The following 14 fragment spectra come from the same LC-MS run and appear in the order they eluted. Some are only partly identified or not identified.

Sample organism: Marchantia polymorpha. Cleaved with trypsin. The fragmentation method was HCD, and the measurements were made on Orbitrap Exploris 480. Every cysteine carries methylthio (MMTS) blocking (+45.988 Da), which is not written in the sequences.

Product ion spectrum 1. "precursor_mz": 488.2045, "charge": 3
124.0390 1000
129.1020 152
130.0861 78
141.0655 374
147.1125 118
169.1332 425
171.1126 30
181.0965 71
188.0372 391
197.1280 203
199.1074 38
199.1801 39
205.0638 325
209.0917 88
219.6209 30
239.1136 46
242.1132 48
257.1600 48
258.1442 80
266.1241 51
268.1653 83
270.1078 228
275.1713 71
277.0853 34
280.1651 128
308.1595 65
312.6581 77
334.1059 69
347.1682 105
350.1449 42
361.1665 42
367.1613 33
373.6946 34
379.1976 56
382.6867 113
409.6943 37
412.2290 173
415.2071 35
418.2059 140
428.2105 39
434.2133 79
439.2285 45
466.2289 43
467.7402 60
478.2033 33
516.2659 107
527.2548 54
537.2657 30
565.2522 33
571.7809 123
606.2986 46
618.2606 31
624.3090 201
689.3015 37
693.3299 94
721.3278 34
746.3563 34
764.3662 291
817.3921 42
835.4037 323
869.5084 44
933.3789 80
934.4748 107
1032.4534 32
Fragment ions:
| m/z | ion |
|---|---|
| 147.1125 | y1 |
| 275.1713 | y2 |
| 412.2290 | y3 |
| 527.2548 | y4 |
| 624.3090 | y5 |
| 312.6581 | y5++ |
| 933.3789 | y8 |
| 1032.4534 | y9 |
| 565.2522 | y10++ |
| 205.0638 | b2 |
| 334.1059 | b3 |
| 129.1020 | y1-H2O |
| 130.0861 | y1-NH3 |
| 257.1600 | y2-H2O |
| 258.1442 | y2-NH3 |
| 606.2986 | y5-H2O |
| 693.3299 | y6-H3PO4 |
| 347.1682 | y6-H3PO4++ |
| 764.3662 | y7-H3PO4 |
| 382.6867 | y7-H3PO4++ |
| 835.4037 | y8-H3PO4 |
| 418.2059 | y8-H3PO4++ |
| 934.4748 | y9-H3PO4 |
| 467.7402 | y9-H3PO4++ |
| 516.2659 | y10-H3PO4++ |
| 141.0655 | b2-CH4SO |
| 270.1078 | b3-CH4SO |
| 367.1613 | b4-CH4SO |
| 466.2289 | b5-CH4SO |
| 537.2657 | b6-CH4SO |
| 268.1653 | int. PVA |
| 350.1449 | int. PDH |
| 478.2033 | int. PDHQ |
Peptide candidates:
  GM[Oxidation]EPVAAS[Phospho]PDHQK, probability 99%

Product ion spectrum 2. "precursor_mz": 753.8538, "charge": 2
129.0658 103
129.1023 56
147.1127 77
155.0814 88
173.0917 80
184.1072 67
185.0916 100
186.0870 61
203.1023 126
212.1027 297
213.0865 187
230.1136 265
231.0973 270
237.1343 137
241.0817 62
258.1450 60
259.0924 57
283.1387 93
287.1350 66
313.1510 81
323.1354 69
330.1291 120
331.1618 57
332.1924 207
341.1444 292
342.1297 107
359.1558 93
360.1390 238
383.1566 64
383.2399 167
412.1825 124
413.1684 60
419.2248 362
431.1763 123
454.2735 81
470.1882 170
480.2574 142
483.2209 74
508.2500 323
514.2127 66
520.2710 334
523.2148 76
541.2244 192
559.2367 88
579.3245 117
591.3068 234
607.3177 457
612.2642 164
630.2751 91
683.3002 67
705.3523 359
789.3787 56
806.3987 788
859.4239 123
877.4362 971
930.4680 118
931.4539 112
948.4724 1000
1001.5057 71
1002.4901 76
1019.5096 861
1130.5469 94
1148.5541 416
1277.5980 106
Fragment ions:
| m/z | ion |
|---|---|
| 147.1127 | y1 |
| 332.1924 | y3 |
| 419.2248 | y4 |
| 520.2710 | y5 |
| 591.3068 | y6 |
| 705.3523 | y7 |
| 806.3987 | y8 |
| 877.4362 | y9 |
| 948.4724 | y10 |
| 1019.5096 | y11 |
| 1148.5541 | y12 |
| 1277.5980 | y13 |
| 129.0658 | b2 |
| 230.1136 | b3 |
| 359.1558 | b4 |
| 559.2367 | b6 |
| 630.2751 | b7 |
| 129.1023 | y1-H2O |
| 258.1450 | y2-NH3 |
| 789.3787 | y8-NH3 |
| 859.4239 | y9-H2O |
| 930.4680 | y10-H2O |
| 931.4539 | y10-NH3 |
| 1001.5057 | y11-H2O |
| 1002.4901 | y11-NH3 |
| 1130.5469 | y12-H2O |
| 212.1027 | b3-H2O |
| 341.1444 | b4-H2O |
| 470.1882 | b5-H2O |
| 541.2244 | b6-H2O |
| 612.2642 | b7-H2O |
| 683.3002 | b8-H2O |
| 331.1618 | a4 |
| 155.0814 | int. AT-H2O |
| 173.0917 | int. AT |
| 186.0870 | int. NA |
| 203.1023 | int. TE-CO |
| 213.0865 | int. TE-H2O |
| 231.0973 | int. TE |
| 241.0817 | int. EE-H2O |
| 259.0924 | int. EE |
| 287.1350 | int. ATN |
| 330.1291 | int. EEA |
| 342.1297 | int. TEE-H2O |
| 360.1390 | int. TEE |
| 431.1763 | int. ATEE |
Peptide candidates:
  GATEEAAATNATSGQK, probability 99%

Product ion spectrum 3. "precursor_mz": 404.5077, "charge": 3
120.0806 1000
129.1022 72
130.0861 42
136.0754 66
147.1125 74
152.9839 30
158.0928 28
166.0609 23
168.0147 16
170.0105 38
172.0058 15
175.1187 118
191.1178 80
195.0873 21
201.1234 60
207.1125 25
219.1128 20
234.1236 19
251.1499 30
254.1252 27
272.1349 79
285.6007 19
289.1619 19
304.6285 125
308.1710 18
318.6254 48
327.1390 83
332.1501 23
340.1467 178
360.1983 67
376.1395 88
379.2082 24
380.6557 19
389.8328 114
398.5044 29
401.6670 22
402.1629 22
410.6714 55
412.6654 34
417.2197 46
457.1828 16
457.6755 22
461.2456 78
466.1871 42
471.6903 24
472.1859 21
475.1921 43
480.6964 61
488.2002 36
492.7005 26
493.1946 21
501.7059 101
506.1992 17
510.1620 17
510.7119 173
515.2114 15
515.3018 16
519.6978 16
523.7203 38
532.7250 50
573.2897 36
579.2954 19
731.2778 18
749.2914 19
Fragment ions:
| m/z | ion |
|---|---|
| 175.1187 | y1 |
| 289.1619 | y2 |
| 360.1983 | y3 |
| 532.7250 | y9++ |
| 219.1128 | b2 |
| 376.1395 | b6++ |
| 158.0928 | y1-NH3 |
| 272.1349 | y2-NH3 |
| 488.2002 | y8-H2O++ |
| 523.7203 | y9-H2O++ |
| 191.1178 | a2 |
| 398.5044 | precursor-H2O+++ |
| 251.1499 | int. LH |
| 120.0806 | immonium F |
Peptide candidates:
  FAELHDTANR + a calcium ion in place of two protons (+37.947 Da) (site open), probability 90%

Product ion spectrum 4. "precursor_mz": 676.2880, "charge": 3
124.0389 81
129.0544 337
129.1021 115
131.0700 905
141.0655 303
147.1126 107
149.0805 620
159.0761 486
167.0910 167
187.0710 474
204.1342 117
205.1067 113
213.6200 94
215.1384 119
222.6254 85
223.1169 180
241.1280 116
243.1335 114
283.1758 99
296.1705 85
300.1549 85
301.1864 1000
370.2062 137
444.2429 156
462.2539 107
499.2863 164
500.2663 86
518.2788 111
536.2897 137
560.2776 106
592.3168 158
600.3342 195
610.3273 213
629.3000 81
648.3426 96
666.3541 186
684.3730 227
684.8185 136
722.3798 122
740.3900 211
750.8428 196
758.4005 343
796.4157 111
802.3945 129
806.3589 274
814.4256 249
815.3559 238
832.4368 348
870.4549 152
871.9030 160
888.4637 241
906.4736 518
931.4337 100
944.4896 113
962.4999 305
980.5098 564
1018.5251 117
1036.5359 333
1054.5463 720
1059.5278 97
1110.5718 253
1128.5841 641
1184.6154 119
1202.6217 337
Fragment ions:
| m/z | ion |
|---|---|
| 147.1126 | y1 |
| 204.1342 | y2 |
| 301.1864 | y3 |
| 499.2863 | y5 |
| 600.3342 | y6 |
| 802.3945 | y8 |
| 931.4337 | y9 |
| 1059.5278 | y10 |
| 187.0710 | b2 |
| 300.1549 | b3 |
| 129.1021 | y1-H2O |
| 283.1758 | y3-H2O |
| 629.3000 | y12-H3PO4++ |
| 750.8428 | y14-H3PO4++ |
| 871.9030 | y16-H3PO4++ |
| 159.0761 | a2 |
Peptide candidates:
  GEIEDQS[Phospho]EKESDTPTPGK, probability 98%

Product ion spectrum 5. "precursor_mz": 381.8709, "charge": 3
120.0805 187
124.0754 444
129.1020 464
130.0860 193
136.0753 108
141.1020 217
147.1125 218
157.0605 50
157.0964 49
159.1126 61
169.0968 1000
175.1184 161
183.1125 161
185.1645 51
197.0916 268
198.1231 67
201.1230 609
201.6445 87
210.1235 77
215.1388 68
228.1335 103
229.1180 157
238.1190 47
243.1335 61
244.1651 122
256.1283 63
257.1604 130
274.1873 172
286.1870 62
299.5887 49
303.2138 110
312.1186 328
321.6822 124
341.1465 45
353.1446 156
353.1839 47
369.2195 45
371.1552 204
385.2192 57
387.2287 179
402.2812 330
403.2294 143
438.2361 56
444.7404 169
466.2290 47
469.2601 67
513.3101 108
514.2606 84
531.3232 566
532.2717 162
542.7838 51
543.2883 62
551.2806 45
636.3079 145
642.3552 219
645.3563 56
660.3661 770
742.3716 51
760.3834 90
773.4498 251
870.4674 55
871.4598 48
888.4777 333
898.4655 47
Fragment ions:
| m/z | ion |
|---|---|
| 147.1125 | y1 |
| 303.2138 | y2 |
| 402.2812 | y3 |
| 201.6445 | y3++ |
| 531.3232 | y4 |
| 660.3661 | y5 |
| 773.4498 | y6 |
| 387.2287 | y6++ |
| 888.4777 | y7 |
| 444.7404 | y7++ |
| 157.0605 | b2 |
| 256.1283 | b3 |
| 371.1552 | b4 |
| 129.1020 | y1-H2O |
| 130.0860 | y1-NH3 |
| 286.1870 | y2-NH3 |
| 513.3101 | y4-H2O |
| 257.1604 | y4-H2O++ |
| 642.3552 | y5-H2O |
| 321.6822 | y5-H2O++ |
| 870.4674 | y7-H2O |
| 238.1190 | b3-H2O |
| 353.1446 | b4-H2O |
| 466.2290 | b5-H2O |
| 228.1335 | a3 |
| 141.1020 | int. S[Dehydrated]V-CO |
| 169.0968 | int. S[Dehydrated]V |
| 201.1230 | int. DL-CO |
| 215.1388 | int. LE-CO |
| 229.1180 | int. DL |
| 243.1335 | int. LE |
| 385.2192 | int. EVR |
| 514.2606 | int. EEVR |
Peptide candidates:
  SS[Dehydrated]VDLEEVRK, probability 45%
  S[Dehydrated]SVDLEEVRK, probability 45%

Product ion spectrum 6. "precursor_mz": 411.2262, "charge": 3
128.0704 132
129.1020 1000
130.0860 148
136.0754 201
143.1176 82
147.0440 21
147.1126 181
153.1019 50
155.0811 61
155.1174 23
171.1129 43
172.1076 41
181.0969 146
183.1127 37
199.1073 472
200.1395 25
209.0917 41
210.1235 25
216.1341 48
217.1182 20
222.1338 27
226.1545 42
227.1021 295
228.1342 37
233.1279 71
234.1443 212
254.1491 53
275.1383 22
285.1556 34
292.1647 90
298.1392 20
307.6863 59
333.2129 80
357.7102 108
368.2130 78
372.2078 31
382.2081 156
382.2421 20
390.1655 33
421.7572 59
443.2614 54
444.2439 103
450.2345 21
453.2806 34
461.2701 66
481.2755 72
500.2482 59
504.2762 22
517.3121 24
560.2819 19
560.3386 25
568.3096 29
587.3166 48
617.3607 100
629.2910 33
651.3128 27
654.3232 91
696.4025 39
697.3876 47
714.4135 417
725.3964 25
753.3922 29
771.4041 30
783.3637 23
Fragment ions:
| m/z | ion |
|---|---|
| 147.1126 | y1 |
| 234.1443 | y2 |
| 333.2129 | y3 |
| 461.2701 | y4 |
| 560.3386 | y5 |
| 617.3607 | y6 |
| 714.4135 | y7 |
| 357.7102 | y7++ |
| 421.7572 | y8++ |
| 227.1021 | b2 |
| 390.1655 | b3 |
| 771.4041 | b7 |
| 450.2345 | b8++ |
| 129.1020 | y1-H2O |
| 130.0860 | y1-NH3 |
| 216.1341 | y2-H2O |
| 217.1182 | y2-NH3 |
| 443.2614 | y4-H2O |
| 444.2439 | y4-NH3 |
| 222.1338 | y4-H2O++ |
| 696.4025 | y7-H2O |
| 697.3876 | y7-NH3 |
| 209.0917 | b2-H2O |
| 500.2482 | b4-H2O |
| 654.3232 | b6-H2O |
| 753.3922 | b7-H2O |
| 128.0704 | a1 |
| 199.1073 | a2 |
| 155.0811 | int. PG |
| 200.1395 | int. VQ-CO |
| 226.1545 | int. KP |
| 228.1342 | int. VQ |
| 254.1491 | int. PGV |
| 285.1556 | int. GVQ |
| 292.1647 | int. YK |
| 382.2081 | int. PGVQ |
| 382.2421 | int. KPGV |
| 481.2755 | int. PGVQV |
| 568.3096 | int. PGVQVS |
| 136.0754 | immonium Y |
Peptide candidates:
  [Delta:H(2)C(2)]-EAYKPGVQVSK, probability 85%
  something unlisted, probability 15%

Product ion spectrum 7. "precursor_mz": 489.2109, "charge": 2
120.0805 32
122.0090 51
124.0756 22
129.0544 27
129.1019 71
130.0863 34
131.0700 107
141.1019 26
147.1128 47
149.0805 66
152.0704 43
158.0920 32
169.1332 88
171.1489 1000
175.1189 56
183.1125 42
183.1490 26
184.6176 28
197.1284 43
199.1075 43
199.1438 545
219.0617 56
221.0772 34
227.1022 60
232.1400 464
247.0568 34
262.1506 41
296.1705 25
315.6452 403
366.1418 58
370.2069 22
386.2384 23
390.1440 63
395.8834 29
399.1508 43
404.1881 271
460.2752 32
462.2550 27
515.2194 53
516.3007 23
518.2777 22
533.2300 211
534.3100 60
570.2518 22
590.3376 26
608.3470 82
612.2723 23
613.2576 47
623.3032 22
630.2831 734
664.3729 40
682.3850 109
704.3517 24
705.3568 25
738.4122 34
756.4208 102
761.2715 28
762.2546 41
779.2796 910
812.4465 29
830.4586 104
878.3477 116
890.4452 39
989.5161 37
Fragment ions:
| m/z | ion |
|---|---|
| 175.1189 | y1 |
| 232.1400 | y2 |
| 404.1881 | y4 |
| 533.2300 | y5 |
| 630.2831 | y6 |
| 315.6452 | y6++ |
| 779.2796 | y7 |
| 390.1440 | y7++ |
| 878.3477 | y8 |
| 199.1438 | b2 |
| 158.0920 | y1-NH3 |
| 515.2194 | y5-H2O |
| 612.2723 | y6-H2O |
| 761.2715 | y7-H2O |
| 762.2546 | y7-NH3 |
| 171.1489 | a2 |
| 199.1075 | int. PE-CO |
| 219.0617 | int. CP-CO |
| 227.1022 | int. PE |
| 247.0568 | int. CP |
| 399.1508 | int. PEGD |
Peptide candidates:
  VVCPEGDGR, probability 99%

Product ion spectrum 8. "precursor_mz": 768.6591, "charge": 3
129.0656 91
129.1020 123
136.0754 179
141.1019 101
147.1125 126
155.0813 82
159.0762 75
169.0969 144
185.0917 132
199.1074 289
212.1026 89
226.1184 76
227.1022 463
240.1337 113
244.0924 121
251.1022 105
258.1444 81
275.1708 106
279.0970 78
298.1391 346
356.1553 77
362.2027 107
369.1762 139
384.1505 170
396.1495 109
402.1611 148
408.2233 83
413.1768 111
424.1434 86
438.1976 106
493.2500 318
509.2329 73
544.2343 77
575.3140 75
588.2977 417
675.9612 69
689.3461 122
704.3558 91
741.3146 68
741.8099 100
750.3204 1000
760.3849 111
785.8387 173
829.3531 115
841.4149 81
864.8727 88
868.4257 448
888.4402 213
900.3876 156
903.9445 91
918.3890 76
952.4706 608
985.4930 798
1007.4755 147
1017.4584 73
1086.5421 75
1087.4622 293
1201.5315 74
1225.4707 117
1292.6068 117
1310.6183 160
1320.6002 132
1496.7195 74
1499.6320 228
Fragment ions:
| m/z | ion |
|---|---|
| 147.1125 | y1 |
| 275.1708 | y2 |
| 575.3140 | y6 |
| 704.3558 | y7 |
| 841.4149 | y8 |
| 1087.4622 | y10 |
| 544.2343 | y10++ |
| 1499.6320 | y15 |
| 750.3204 | y15++ |
| 785.8387 | y16++ |
| 829.3531 | y17++ |
| 864.8727 | y18++ |
| 900.3876 | y19++ |
| 675.9612 | y21+++ |
| 279.0970 | b2 |
| 129.1020 | y1-H2O |
| 258.1444 | y2-NH3 |
| 741.3146 | y15-H2O++ |
| 741.8099 | y15-NH3++ |
| 251.1022 | a2 |
| 226.1184 | int. APG |
| 298.1391 | int. PEA |
| 356.1553 | int. SGNP |
| 369.1762 | int. PEAA |
| 413.1768 | int. PGSGN |
| 136.0754 | immonium Y |
Peptide candidates:
  YDPEAASAPGSGNPCHEASAAQK, probability 99%

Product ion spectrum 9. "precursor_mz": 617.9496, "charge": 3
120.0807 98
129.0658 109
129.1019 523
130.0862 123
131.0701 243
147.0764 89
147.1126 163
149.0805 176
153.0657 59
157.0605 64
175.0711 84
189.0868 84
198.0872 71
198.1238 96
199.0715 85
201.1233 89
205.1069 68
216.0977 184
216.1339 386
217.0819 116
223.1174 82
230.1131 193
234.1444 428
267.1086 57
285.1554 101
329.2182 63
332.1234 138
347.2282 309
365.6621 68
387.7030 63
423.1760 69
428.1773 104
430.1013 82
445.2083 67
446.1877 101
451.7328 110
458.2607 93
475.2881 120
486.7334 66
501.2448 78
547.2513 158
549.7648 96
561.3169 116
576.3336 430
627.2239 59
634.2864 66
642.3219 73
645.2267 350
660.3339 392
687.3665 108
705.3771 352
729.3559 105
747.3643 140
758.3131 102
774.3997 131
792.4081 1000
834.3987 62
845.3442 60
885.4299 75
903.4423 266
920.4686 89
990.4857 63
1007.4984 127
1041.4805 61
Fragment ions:
| m/z | ion |
|---|---|
| 147.1126 | y1 |
| 234.1444 | y2 |
| 347.2282 | y3 |
| 475.2881 | y4 |
| 576.3336 | y5 |
| 705.3771 | y6 |
| 792.4081 | y7 |
| 920.4686 | y8 |
| 1007.4984 | y9 |
| 216.1339 | b2 |
| 645.2267 | b5 |
| 758.3131 | b6 |
| 845.3442 | b7 |
| 423.1760 | b7++ |
| 129.1019 | y1-H2O |
| 130.0862 | y1-NH3 |
| 329.2182 | y3-H2O |
| 458.2607 | y4-NH3 |
| 687.3665 | y6-H2O |
| 774.3997 | y7-H2O |
| 387.7030 | y7-H2O++ |
| 903.4423 | y8-NH3 |
| 451.7328 | y8-H2O++ |
| 198.1238 | b2-H2O |
| 285.1554 | b3-H3PO4 |
| 547.2513 | b5-H3PO4 |
| 660.3339 | b6-H3PO4 |
| 747.3643 | b7-H3PO4 |
| 834.3987 | b8-H3PO4 |
| 147.0764 | int. SS-CO |
| 157.0605 | int. SS-H2O |
| 175.0711 | int. SS |
| 189.0868 | int. SE-CO |
| 198.0872 | int. SQ-H2O |
| 199.0715 | int. SE-H2O |
| 201.1233 | int. LS |
| 216.0977 | int. SQ |
| 217.0819 | int. SE |
| 230.1131 | int. TQ |
| 430.1013 | int. S[Phospho]FD |
| 446.1877 | int. QSET |
| 120.0807 | immonium F |
Peptide candidates:
  SKS[Phospho]FDLSSQSETQLSK, probability 55%
  S[Phospho]KSFDLSSQSETQLSK, probability 45%

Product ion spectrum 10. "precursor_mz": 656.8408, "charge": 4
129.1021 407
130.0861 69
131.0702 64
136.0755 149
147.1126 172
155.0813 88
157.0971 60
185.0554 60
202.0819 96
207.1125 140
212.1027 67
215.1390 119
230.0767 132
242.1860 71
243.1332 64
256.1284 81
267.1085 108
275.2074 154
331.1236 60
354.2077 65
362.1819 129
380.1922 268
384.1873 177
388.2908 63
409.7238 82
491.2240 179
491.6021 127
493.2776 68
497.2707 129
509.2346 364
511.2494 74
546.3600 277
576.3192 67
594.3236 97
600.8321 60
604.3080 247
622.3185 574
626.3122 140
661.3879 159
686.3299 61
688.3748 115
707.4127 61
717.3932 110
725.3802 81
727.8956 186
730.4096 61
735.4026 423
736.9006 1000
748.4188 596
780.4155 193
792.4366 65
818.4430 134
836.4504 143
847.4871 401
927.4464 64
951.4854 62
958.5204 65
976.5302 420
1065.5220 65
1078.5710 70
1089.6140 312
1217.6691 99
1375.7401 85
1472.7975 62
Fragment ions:
| m/z | ion |
|---|---|
| 147.1126 | y1 |
| 275.2074 | y2 |
| 388.2908 | y3 |
| 546.3600 | y5 |
| 661.3879 | y6 |
| 748.4188 | y7 |
| 847.4871 | y8 |
| 976.5302 | y9 |
| 1089.6140 | y10 |
| 1217.6691 | y11 |
| 1375.7401 | y13 |
| 688.3748 | y13++ |
| 1472.7975 | y14 |
| 736.9006 | y14++ |
| 491.6021 | y14+++ |
| 780.4155 | y15++ |
| 243.1332 | b2 |
| 380.1922 | b3 |
| 509.2346 | b4 |
| 622.3185 | b5 |
| 735.4026 | b6 |
| 836.4504 | b7 |
| 951.4854 | b8 |
| 1065.5220 | b9 |
| 129.1021 | y1-H2O |
| 130.0861 | y1-NH3 |
| 730.4096 | y7-H2O |
| 958.5204 | y9-H2O |
| 600.8321 | y11-NH3++ |
| 727.8956 | y14-H2O++ |
| 362.1819 | b3-H2O |
| 491.2240 | b4-H2O |
| 604.3080 | b5-H2O |
| 717.3932 | b6-H2O |
| 818.4430 | b7-H2O |
| 409.7238 | b7-H2O++ |
| 215.1390 | a2 |
| 594.3236 | a5 |
| 707.4127 | a6 |
| 155.0813 | int. PG |
| 202.0819 | int. NS |
| 230.0767 | int. N[Deamidated]N |
| 242.1860 | int. LK |
| 256.1284 | int. PGT |
| 267.1085 | int. HE |
| 331.1236 | int. TN[Deamidated]N |
| 384.1873 | int. PGTQ |
| 493.2776 | int. LHEL |
| 497.2707 | int. PGTQL |
| 626.3122 | int. PGTQLE |
Peptide candidates:
  ELHELLTN[Deamidated]NSPGTQLEVSDGTLKK, probability 55%
  ELHELLTNN[Deamidated]SPGTQLEVSDGTLKK, probability 40%

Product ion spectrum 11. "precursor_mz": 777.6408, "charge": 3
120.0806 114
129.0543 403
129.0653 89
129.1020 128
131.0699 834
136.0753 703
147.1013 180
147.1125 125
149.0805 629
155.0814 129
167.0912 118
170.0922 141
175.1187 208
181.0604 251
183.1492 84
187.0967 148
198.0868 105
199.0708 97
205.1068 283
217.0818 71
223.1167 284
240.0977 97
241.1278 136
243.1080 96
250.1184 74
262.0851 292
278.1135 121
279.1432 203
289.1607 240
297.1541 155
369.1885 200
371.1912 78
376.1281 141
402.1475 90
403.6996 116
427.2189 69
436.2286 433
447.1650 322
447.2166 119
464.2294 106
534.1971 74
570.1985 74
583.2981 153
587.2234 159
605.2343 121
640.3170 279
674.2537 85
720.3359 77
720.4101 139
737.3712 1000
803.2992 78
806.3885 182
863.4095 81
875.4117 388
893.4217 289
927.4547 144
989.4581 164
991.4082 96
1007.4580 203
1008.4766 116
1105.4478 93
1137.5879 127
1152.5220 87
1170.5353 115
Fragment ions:
| m/z | ion |
|---|---|
| 175.1187 | y1 |
| 289.1607 | y2 |
| 436.2286 | y3 |
| 583.2981 | y4 |
| 640.3170 | y5 |
| 737.3712 | y6 |
| 369.1885 | y6++ |
| 991.4082 | y8 |
| 1105.4478 | y9 |
| 262.0851 | b2 |
| 376.1281 | b3 |
| 447.1650 | b4 |
| 534.1971 | b5 |
| 605.2343 | b6 |
| 806.3885 | y7-H3PO4 |
| 403.6996 | y7-H3PO4++ |
| 893.4217 | y8-H3PO4 |
| 447.2166 | y8-H3PO4++ |
| 1170.5353 | y10-H3PO4 |
| 198.0868 | b2-CH4SO |
| 587.2234 | b6-H2O |
| 674.2537 | b7-H2O |
| 803.2992 | b8-H2O |
| 155.0814 | int. PG |
| 199.0708 | int. SE-H2O |
| 217.0818 | int. SE |
| 243.1080 | int. QN |
| 250.1184 | int. NY-CO |
| 278.1135 | int. NY |
| 120.0806 | immonium F |
| 136.0753 | immonium Y |
Peptide candidates:
  NM[Oxidation]NASASEQNYNSS[Phospho]PGFFNR, probability 98%

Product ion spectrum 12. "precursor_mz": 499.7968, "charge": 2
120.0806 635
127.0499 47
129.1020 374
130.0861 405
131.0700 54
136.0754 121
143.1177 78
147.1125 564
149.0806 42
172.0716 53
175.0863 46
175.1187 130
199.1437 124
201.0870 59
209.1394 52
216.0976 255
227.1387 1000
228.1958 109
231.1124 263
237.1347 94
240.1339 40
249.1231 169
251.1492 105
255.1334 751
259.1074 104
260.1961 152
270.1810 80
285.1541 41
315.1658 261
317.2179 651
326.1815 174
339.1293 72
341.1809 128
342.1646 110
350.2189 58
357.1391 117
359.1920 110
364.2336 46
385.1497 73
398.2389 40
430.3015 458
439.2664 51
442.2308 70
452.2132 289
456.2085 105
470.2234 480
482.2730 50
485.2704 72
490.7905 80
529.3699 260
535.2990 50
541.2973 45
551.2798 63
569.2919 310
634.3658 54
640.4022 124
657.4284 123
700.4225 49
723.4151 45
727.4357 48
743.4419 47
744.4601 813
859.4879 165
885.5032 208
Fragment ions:
| m/z | ion |
|---|---|
| 147.1125 | y1 |
| 260.1961 | y2 |
| 317.2179 | y3 |
| 430.3015 | y4 |
| 529.3699 | y5 |
| 657.4284 | y6 |
| 744.4601 | y7 |
| 859.4879 | y8 |
| 255.1334 | b2 |
| 342.1646 | b3 |
| 470.2234 | b4 |
| 569.2919 | b5 |
| 129.1020 | y1-H2O |
| 130.0861 | y1-NH3 |
| 640.4022 | y6-NH3 |
| 727.4357 | y7-NH3 |
| 452.2132 | b4-H2O |
| 551.2798 | b5-H2O |
| 227.1387 | a2 |
| 442.2308 | a4 |
| 541.2973 | a5 |
| 490.7905 | precursor-H2O++ |
| 216.0976 | int. SQ |
| 270.1810 | int. VIG |
| 315.1658 | int. SQV |
| 398.2389 | int. QVIG |
Peptide candidates:
  [Delta:H(2)C(2)]-LDSQVIGLK, probability 90%

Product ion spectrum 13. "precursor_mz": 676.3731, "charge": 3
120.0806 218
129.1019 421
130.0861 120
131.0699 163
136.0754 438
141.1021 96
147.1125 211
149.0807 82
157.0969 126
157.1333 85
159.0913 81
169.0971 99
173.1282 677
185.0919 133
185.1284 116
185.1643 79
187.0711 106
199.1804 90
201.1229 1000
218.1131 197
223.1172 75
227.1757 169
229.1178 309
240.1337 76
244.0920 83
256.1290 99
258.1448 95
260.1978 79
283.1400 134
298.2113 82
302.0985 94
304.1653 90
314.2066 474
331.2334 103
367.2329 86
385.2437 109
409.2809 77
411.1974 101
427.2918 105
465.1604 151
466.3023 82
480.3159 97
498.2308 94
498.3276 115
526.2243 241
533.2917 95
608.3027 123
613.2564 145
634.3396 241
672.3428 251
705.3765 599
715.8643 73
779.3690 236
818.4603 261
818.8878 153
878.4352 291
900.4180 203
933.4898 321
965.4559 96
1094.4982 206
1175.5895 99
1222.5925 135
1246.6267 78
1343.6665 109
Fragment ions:
| m/z | ion |
|---|---|
| 147.1125 | y1 |
| 260.1978 | y2 |
| 331.2334 | y3 |
| 533.2917 | y5 |
| 634.3396 | y6 |
| 705.3765 | y7 |
| 818.4603 | y8 |
| 933.4898 | y9 |
| 1175.5895 | y11 |
| 1246.6267 | y12 |
| 1343.6665 | y13 |
| 672.3428 | y13++ |
| 715.8643 | y14++ |
| 201.1229 | b2 |
| 314.2066 | b3 |
| 427.2918 | b4 |
| 498.3276 | b5 |
| 129.1019 | y1-H2O |
| 130.0861 | y1-NH3 |
| 258.1448 | y5-H2O++ |
| 409.2809 | b4-H2O |
| 480.3159 | b5-H2O |
| 173.1282 | a2 |
| 141.1021 | int. PA-CO |
| 157.0969 | int. SP-CO |
| 157.1333 | int. LA-CO |
| 169.0971 | int. PA |
| 185.0919 | int. SP |
| 185.1284 | int. LA |
| 187.0711 | int. DA |
| 199.1804 | int. II-CO |
| 227.1757 | int. II |
| 229.1178 | int. DI |
| 244.0920 | int. QD |
| 256.1290 | int. SPA |
| 283.1400 | int. PAN |
| 298.2113 | int. ILA |
| 411.1974 | int. PANQ |
| 526.2243 | int. PANQD |
Peptide candidates:
  SIILAVSPANQDIATSDAIK, probability 99%

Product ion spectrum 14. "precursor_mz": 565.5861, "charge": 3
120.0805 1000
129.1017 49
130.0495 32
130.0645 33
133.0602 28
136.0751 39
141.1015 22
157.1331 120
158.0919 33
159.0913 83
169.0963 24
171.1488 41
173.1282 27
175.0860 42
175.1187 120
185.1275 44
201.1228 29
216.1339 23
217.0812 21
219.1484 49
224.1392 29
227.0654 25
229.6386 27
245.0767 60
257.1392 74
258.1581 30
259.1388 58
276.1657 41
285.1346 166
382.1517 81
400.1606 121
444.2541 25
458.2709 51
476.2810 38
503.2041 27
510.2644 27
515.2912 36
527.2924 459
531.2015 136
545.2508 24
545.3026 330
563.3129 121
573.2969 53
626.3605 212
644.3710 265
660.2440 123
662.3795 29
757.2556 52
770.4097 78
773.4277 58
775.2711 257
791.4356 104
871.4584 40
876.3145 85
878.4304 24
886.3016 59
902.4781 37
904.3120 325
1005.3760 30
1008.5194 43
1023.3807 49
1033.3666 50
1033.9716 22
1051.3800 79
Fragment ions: none made
Peptide candidates: unidentified